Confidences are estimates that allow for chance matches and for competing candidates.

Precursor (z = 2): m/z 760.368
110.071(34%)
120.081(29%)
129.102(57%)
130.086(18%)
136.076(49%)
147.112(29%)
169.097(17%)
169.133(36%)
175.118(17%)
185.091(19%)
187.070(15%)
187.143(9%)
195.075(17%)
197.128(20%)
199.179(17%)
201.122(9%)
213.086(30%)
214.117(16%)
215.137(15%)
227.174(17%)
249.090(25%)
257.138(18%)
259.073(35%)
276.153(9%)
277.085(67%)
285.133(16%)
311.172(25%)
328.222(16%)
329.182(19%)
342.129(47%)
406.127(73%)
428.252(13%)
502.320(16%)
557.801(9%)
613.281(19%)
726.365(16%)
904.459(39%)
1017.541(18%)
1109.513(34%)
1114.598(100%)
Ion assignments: 129.102 -> y1-H2O+ | 130.086 -> y1-NH3+ | 147.112 -> y1+ | 187.070 -> GE internal | 199.179 -> LI-CO internal | 213.086 -> b2-CH4SO+ | 227.174 -> LI internal | 249.090 -> a2+ | 259.073 -> b2-H2O+ | 276.153 -> y2+ | 277.085 -> b2+ | 342.129 -> b3-CH4SO+ | 406.127 -> b3+ | 502.320 -> y4+ | 557.801 -> y10++ | 613.281 -> PLGETD internal | 904.459 -> y8+ | 1017.541 -> y9+ | 1114.598 -> y10+
Proposed peptide: M[Oxidation]EEPLGETDLIEK (confidence 90%)
Modified residues: oxidation on M1
Molecular formula: C64H106N14O26S
Intensity explained: 59%
Bonds covered: 7 of 12
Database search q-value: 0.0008
Source protein: Glycine cleavage system P protein (MEDL_18607, A0A8S3R8L1)
Neutral mass: 1518.721 Da
Residues the ladder does not order: M1-E2, G6-D9

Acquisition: The sample analysed here came from Mytilus edulis. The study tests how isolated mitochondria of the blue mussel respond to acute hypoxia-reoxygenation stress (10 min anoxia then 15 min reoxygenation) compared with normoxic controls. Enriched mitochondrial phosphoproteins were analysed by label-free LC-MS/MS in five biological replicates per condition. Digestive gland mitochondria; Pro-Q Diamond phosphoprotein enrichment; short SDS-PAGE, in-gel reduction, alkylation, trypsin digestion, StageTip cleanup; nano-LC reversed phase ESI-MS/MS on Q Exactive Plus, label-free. The sample: material: digestive gland mitochondria; extract: phosphoprotein enrichment; treatment: normoxic control. Protease: trypsin.